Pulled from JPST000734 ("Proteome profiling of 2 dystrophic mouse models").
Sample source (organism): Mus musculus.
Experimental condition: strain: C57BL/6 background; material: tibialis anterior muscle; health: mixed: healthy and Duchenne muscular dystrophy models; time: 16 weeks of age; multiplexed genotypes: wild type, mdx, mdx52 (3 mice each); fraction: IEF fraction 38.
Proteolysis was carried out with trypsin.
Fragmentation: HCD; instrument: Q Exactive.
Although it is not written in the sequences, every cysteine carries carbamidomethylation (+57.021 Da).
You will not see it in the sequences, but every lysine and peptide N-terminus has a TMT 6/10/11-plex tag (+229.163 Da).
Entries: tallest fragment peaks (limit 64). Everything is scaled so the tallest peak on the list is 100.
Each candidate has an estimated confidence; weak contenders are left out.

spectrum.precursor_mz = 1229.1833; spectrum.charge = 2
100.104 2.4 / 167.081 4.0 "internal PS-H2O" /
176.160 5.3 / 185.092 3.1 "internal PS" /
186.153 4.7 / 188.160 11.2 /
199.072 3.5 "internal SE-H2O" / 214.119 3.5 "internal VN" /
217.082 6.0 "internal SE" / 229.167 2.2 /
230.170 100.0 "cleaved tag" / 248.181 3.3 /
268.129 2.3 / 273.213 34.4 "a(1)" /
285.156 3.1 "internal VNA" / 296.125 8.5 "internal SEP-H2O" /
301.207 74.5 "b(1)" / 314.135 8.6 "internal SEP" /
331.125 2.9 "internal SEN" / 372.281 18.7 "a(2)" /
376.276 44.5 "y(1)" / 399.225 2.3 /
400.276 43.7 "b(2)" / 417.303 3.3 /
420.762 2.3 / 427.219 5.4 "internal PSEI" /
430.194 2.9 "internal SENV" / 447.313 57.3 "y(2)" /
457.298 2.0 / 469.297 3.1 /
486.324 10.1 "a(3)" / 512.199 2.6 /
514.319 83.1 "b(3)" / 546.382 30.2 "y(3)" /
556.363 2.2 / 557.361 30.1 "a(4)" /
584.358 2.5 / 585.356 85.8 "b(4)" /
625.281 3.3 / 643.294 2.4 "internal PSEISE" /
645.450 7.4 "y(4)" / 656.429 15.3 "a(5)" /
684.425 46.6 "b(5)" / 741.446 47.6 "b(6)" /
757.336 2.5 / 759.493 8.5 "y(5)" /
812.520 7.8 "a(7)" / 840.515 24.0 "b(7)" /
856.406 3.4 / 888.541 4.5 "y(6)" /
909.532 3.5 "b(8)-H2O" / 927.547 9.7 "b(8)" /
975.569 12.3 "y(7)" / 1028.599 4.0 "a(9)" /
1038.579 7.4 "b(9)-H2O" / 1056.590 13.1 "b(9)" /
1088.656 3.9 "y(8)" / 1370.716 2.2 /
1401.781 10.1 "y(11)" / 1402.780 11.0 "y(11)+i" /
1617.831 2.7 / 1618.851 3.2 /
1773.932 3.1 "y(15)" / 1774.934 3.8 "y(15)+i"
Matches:
* AVNAVGVSEPSEISENVVAK [99%]
Theoretical neutral mass: 2456.3528 Da; Share of listed intensity explained: 93%; Bond coverage: 17 of 19; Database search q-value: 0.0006; From protein: Titin (Ttn, A2ASS6); Organism: Mus musculus; Neutral mass: 2456.352 Da; Residues whose order the peaks leave open: P10-E12